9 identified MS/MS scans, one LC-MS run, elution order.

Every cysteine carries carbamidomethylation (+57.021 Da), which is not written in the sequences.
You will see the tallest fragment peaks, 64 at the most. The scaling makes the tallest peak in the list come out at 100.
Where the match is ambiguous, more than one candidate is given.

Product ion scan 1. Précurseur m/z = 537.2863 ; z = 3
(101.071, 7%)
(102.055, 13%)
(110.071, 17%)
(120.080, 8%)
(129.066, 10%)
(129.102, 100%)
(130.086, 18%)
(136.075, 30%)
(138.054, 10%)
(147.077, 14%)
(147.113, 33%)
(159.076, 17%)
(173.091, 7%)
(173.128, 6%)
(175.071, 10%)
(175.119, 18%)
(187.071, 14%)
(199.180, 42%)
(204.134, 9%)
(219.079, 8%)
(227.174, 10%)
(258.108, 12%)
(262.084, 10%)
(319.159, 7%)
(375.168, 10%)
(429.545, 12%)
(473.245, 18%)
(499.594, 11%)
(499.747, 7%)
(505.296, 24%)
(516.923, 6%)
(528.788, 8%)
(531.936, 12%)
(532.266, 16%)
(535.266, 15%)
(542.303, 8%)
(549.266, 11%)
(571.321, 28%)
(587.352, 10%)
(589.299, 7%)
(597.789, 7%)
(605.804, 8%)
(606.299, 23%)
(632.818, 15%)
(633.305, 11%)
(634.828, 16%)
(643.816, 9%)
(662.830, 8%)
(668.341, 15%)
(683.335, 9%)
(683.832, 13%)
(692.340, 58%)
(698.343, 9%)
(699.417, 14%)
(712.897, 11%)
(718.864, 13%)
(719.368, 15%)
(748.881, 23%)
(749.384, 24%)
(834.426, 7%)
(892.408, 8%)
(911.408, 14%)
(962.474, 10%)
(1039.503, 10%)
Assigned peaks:
102.06  immonium E
129.10  y_1-H2O
130.09  y_1-NH3
136.08  immonium Y
147.08  y_2-NH3²⁺
147.11  y_1
199.18  a_2
227.17  b_2
499.59  y_13³⁺
634.83  y_11²⁺
683.34  y_12-H2O²⁺
683.83  y_12-NH3²⁺
692.34  y_12²⁺
748.88  y_13²⁺
749.38  y_13²⁺ M+1
911.41  y_8
1039.50  y_9
What it could be: {"LLDTKKANEEASYK": "fairly high, 90%"}
Chemical formula: C70H116N18O25
Mass error: +0.7 ppm
Backbone bonds with an ion: 6 of 13
Species: Bacteroides intestinalis
Precursor neutral mass: 1608.837 Da
Residues whose order the peaks leave open: T4-K5, A7-Y13

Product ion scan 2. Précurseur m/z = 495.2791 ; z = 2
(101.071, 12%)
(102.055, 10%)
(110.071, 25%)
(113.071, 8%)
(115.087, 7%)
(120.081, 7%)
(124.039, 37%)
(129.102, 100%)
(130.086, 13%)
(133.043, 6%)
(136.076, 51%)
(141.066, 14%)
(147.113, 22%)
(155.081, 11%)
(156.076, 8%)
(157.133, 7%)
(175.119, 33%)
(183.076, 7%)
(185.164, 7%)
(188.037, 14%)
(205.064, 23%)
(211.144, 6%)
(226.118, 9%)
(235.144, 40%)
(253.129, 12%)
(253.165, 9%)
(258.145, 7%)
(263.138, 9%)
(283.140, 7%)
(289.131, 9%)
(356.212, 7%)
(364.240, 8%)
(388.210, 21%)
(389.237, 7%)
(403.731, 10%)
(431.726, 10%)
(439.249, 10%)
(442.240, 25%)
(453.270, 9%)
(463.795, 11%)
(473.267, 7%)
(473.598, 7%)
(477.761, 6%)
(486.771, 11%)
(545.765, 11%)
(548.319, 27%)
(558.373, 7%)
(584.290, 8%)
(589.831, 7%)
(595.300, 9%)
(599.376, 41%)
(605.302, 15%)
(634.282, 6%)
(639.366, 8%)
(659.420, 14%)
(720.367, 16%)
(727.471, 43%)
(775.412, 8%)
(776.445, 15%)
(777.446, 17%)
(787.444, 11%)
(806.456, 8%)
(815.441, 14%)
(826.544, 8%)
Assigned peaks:
136.08  immonium Y
175.12  y_1
253.17  b_2-NH3
442.24  b_4
486.77  precursor-NH3²⁺
548.32  y_4
605.30  b_5
720.37  y_6
787.44  a_7
815.44  b_7
What it could be: {"LRGDYPLR": "fairly high, 95%"}
Chemical formula: C44H72N14O12
Mass error: -1.8 ppm
Backbone bonds with an ion: 4 of 7
Precursor neutral mass: 988.544 Da
Residues whose order the peaks leave open: L1-R2, G3-D4, P6-L7
Likely co-fragmented peptide: YVKPIIEK, 2+, precursor 495.31. Ions: y_1 147.11, b_2 263.14, y_3 389.24, y_5 599.38, y_6 727.47, y_7 826.54

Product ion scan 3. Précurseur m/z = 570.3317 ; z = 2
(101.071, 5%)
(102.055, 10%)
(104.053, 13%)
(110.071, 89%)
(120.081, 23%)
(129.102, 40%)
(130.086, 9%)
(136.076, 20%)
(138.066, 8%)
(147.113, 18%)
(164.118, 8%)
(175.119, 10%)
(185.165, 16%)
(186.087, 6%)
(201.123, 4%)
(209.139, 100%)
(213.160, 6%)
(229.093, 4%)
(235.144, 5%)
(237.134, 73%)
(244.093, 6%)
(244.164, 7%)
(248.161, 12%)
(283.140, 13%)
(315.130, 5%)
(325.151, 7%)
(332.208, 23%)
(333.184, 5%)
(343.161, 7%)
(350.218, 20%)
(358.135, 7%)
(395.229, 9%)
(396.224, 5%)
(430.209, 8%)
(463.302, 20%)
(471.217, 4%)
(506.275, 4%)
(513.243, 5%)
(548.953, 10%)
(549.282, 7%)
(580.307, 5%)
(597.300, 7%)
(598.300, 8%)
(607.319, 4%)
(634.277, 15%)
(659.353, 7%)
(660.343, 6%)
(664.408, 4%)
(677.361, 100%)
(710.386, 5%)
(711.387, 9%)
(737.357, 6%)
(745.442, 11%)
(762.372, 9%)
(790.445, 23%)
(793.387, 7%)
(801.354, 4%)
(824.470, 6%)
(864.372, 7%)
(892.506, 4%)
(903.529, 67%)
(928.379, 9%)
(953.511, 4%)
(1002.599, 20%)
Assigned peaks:
101.07  immonium Q
110.07  immonium H
120.08  immonium F
129.10  y_1-H2O
130.09  y_1-NH3
147.11  y_1
185.17  int VL-CO
186.09  int GQ
209.14  a_2
213.16  int VL
237.13  b_2
248.16  y_2
283.14  int PGQ
332.21  b_3-H2O
350.22  b_3
395.23  y_3
396.22  int LPGQ
430.21  int PGQF
463.30  b_4
580.31  y_5
659.35  y_6-H2O
677.36  y_6
745.44  b_7
790.45  y_7
892.51  b_8
903.53  y_8
1002.60  y_9
What it could be: {"HVLLPGQFTK": "high, 99%"}
Chemical formula: C54H86N14O13
Mass error: -0.9 ppm
Backbone bonds with an ion: 8 of 9
Precursor neutral mass: 1138.649 Da
Residues whose order the peaks leave open: G6-Q7

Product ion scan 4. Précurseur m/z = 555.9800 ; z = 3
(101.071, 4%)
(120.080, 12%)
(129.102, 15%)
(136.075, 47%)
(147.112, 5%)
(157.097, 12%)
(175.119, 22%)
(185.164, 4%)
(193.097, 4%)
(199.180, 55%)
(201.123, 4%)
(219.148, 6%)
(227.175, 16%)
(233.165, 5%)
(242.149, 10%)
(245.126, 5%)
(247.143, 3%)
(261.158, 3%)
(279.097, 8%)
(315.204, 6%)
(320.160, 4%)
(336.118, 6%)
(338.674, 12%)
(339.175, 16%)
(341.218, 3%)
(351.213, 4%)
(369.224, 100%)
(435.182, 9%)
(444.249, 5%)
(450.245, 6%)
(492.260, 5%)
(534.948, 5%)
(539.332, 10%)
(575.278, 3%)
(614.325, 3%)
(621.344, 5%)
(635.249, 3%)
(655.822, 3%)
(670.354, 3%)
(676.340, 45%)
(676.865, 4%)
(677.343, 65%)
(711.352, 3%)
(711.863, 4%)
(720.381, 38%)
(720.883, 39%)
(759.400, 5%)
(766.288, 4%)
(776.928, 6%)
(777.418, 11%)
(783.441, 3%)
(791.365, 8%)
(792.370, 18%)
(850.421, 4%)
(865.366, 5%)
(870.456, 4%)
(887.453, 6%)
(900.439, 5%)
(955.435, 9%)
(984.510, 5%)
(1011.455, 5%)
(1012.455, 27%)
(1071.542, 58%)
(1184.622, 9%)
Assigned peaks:
175.12  y_1
199.18  a_2
227.18  b_2
351.21  y_3-H2O
369.22  y_3
676.87  y_12²⁺
711.86  y_13-NH3²⁺
720.38  y_13²⁺
720.88  y_13²⁺ M+1
776.93  y_14²⁺
What it could be: {"IISNSLLTRPSDPPR": "fairly high, 90%"}
Chemical formula: C72H124N22O23
Mass error: -1.7 ppm
Backbone bonds with an ion: 5 of 14
Species: Bacteroides intestinalis
Precursor neutral mass: 1664.918 Da
Residues whose order the peaks leave open: N4-D12

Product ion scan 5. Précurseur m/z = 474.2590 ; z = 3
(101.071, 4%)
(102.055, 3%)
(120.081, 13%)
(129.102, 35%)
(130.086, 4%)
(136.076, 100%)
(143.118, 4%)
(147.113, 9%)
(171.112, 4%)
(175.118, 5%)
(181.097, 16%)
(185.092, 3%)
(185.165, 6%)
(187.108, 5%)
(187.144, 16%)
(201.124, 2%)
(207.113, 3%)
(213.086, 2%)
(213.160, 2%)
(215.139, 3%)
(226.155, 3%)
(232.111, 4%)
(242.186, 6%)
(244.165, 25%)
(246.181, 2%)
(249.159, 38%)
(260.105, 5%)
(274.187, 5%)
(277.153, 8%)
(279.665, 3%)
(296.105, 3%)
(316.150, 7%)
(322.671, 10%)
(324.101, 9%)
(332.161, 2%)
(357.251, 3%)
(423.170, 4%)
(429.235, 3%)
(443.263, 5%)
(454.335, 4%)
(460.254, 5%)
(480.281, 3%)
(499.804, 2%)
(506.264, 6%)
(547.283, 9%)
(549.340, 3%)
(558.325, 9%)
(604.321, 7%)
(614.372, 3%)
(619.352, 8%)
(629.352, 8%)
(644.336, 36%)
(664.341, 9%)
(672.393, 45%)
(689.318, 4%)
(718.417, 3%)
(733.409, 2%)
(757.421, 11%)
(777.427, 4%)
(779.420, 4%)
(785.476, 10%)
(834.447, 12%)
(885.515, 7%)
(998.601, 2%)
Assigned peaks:
102.06  immonium E
136.08  immonium Y
175.12  y_1
274.19  y_2
296.11  a_2
322.67  y_6²⁺
324.10  b_2
423.17  b_3
429.24  b_7-NH3²⁺
443.26  y_8²⁺
454.34  int VIKL
460.25  y_4
499.80  y_9²⁺
547.28  y_5
549.34  y_10²⁺
629.35  y_11²⁺
644.34  y_6
757.42  y_7
777.43  b_6
885.52  y_8
998.60  y_9
What it could be: {"YCVIKLPSGEVR": "high, 99%"}
Chemical formula: C63H105N17O18S
Mass error: +0.5 ppm
Backbone bonds with an ion: 10 of 11
Precursor neutral mass: 1419.755 Da
Residues whose order the peaks leave open: G9-E10

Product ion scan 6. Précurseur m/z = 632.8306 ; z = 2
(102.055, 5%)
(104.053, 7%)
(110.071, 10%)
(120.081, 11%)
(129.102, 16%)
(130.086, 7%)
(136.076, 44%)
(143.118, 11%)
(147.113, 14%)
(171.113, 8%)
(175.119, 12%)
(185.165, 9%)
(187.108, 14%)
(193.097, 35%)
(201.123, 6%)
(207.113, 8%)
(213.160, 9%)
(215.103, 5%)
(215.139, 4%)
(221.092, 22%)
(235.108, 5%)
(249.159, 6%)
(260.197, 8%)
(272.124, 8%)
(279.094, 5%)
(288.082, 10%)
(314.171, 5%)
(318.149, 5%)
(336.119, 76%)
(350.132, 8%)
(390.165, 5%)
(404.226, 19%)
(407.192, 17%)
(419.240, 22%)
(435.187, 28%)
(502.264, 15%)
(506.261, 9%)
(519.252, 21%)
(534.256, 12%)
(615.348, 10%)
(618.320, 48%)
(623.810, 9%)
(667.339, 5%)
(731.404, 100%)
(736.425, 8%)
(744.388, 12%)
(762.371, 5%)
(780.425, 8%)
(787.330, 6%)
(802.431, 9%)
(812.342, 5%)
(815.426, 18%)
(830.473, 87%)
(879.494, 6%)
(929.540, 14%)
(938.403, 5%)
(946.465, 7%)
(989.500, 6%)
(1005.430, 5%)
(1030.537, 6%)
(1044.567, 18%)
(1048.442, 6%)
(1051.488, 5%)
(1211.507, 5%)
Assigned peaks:
136.08  immonium Y
175.12  y_1
185.17  int VI-CO
187.11  int DV-CO
193.10  a_2
213.16  int VI
215.10  int DV
221.09  b_2
314.17  int DVV
336.12  b_3
404.23  y_4
407.19  a_4
435.19  b_4
506.26  a_5
519.25  y_5
534.26  b_5
618.32  y_6
731.40  y_7
830.47  y_8
929.54  y_9
1044.57  y_10
What it could be: {"GYDVVIVDTAGR": "high, 99%"}
Chemical formula: C55H89N15O19
Mass error: +0.6 ppm
Backbone bonds with an ion: 8 of 11
Species: Bacteroides intestinalis
Precursor neutral mass: 1263.647 Da
Residues whose order the peaks leave open: G1-Y2, T9-G11
Likely co-fragmented peptide: GIM[+15.9949]MAELPTER, 2+, precursor 632.31. Ions: b_2 171.11, b_3 318.15, y_4 502.26, y_5 615.35, y_6 744.39, y_7 815.43, y_8 946.47

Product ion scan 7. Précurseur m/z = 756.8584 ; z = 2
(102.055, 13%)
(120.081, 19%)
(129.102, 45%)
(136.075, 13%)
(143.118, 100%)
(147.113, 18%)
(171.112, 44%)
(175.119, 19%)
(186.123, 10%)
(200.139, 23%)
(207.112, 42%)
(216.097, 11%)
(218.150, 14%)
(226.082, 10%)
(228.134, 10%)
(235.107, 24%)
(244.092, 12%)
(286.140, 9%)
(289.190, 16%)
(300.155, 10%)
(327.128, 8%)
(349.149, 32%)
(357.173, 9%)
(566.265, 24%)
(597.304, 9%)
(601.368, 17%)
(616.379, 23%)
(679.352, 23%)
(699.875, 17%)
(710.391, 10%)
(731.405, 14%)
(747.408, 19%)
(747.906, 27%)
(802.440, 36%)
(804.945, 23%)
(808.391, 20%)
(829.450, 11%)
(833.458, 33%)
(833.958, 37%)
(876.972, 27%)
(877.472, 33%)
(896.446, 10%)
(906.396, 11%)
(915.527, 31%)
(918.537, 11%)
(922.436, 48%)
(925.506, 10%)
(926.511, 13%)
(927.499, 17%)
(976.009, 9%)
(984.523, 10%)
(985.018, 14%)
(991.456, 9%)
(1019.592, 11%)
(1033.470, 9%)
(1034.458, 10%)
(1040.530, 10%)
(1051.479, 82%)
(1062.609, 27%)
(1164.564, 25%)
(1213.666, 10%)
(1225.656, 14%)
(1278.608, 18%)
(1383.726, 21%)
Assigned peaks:
102.06  immonium E
120.08  immonium F
136.08  immonium Y
175.12  y_1
207.11  a_2
235.11  b_2
349.15  b_3
357.17  int NIE
566.27  y_4
679.35  y_5
808.39  y_6
922.44  y_7
1033.47  y_8-H2O
1034.46  y_8-NH3
1051.48  y_8
1164.56  y_9
1278.61  y_10
What it could be: {"SFNIENEINNYR": "high, 99%"}
Chemical formula: C65H97N19O23
Mass error: +1.2 ppm
Backbone bonds with an ion: 8 of 11
Precursor neutral mass: 1511.702 Da
Residues whose order the peaks leave open: S1-F2, N9-Y11
Likely co-fragmented peptide: KGTYFLADTLINR, 2+, precursor 756.42. Ions: b_2 186.12, b_5 597.30, y_5 616.38, b_6 710.39, y_6 731.41, y_7 802.44, b_8 896.45, y_8 915.53, y_10 1225.66, y_12 1383.73

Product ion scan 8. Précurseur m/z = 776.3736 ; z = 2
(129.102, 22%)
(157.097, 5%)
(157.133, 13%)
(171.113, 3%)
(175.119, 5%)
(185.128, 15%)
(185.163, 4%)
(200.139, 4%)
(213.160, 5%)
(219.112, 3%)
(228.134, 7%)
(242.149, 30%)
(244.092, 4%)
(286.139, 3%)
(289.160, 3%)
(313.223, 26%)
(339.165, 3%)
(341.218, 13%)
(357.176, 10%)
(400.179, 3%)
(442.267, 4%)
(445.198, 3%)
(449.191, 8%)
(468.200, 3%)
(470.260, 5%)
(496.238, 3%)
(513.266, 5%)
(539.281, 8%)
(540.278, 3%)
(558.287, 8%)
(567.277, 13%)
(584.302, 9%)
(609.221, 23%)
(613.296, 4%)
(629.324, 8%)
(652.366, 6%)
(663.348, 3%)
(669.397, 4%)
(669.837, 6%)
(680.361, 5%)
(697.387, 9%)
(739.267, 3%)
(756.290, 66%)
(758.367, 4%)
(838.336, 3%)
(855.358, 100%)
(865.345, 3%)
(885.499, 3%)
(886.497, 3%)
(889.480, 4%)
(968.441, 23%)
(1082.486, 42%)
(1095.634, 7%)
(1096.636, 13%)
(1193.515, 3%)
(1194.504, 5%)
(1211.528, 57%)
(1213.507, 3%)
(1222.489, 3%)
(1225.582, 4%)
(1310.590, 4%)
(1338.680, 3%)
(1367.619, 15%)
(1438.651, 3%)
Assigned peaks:
129.10  int GV-CO
157.10  int GV
157.13  a_2
175.12  y_1
185.13  b_2
185.16  int IV-CO
200.14  int NI-CO
213.16  int IV
228.13  int NI
242.15  b_3
244.09  int EN
286.14  int GVE
289.16  y_2
313.22  a_4
339.17  int ENI-H2O
341.22  b_4
357.18  int ENI
400.18  int GVEN
442.27  a_5
449.19  y_3
470.26  b_5
567.28  b_6-NH3
584.30  b_6
609.22  y_4
680.36  b_7-NH3
697.39  b_7
739.27  y_5-NH3
756.29  y_5
838.34  y_6-NH3
855.36  y_6
968.44  y_7
1082.49  y_8
1193.52  y_9-H2O
1194.50  y_9-NH3
1211.53  y_9
1310.59  y_10
1367.62  y_11
1438.65  y_12
What it could be: {"LAGVENIVFCCNR": "high, 99%"}
Chemical formula: C65H106N20O20S2
Mass error: -0.5 ppm
Backbone bonds with an ion: 12 of 12
Precursor neutral mass: 1550.733 Da
Residues whose order the peaks leave open: none

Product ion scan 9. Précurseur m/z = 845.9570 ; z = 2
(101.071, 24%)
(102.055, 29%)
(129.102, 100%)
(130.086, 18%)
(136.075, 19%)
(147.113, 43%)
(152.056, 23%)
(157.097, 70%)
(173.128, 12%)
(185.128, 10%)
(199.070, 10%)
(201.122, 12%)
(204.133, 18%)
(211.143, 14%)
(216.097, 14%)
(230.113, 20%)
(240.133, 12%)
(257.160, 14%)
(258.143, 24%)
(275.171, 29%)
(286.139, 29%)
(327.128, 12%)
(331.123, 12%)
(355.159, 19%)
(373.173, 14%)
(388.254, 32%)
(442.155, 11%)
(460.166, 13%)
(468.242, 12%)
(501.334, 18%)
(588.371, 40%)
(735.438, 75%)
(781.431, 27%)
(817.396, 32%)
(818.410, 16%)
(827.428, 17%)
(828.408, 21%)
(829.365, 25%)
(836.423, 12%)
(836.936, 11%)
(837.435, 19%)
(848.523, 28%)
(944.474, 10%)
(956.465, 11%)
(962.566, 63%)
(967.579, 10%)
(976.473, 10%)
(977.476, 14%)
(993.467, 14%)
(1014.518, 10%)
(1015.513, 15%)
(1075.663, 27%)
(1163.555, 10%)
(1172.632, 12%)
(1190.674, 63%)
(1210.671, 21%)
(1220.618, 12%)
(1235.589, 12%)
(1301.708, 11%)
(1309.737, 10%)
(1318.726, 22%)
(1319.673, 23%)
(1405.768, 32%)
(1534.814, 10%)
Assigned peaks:
101.07  immonium Q
102.06  immonium E
129.10  a_2
130.09  y_1-NH3
147.11  y_1
157.10  b_2
173.13  int SL-CO
201.12  int SL
216.10  int SQ
257.16  y_2-H2O
258.14  a_3
275.17  y_2
286.14  b_3
331.12  int SQD
355.16  b_4-H2O
373.17  b_4
388.25  y_3
460.17  int ESQD
501.33  y_4
588.37  y_5
735.44  y_6
837.44  precursor-NH3²⁺
848.52  y_7
956.47  b_9
962.57  y_8
1190.67  y_10
1301.71  y_11-NH3
1318.73  y_11
1405.77  y_12
1534.81  y_13
What it could be: {"GVESQDLNIFSLIQK": "high, 99%"}
Chemical formula: C75H123N19O25
Mass error: +3.4 ppm
Backbone bonds with an ion: 12 of 14
Precursor neutral mass: 1689.899 Da
Residues whose order the peaks leave open: G1-V2, D6-L7

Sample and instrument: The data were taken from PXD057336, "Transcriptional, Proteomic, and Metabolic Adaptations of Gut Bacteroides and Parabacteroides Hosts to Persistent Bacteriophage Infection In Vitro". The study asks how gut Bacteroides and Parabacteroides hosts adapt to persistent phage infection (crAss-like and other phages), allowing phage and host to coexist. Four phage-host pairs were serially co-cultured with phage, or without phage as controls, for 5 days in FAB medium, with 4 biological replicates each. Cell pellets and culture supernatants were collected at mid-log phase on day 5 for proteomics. The digest was prepared with trypsin. The measurements used Orbitrap Exploris 480 as the mass spectrometer and HCD for fragmentation.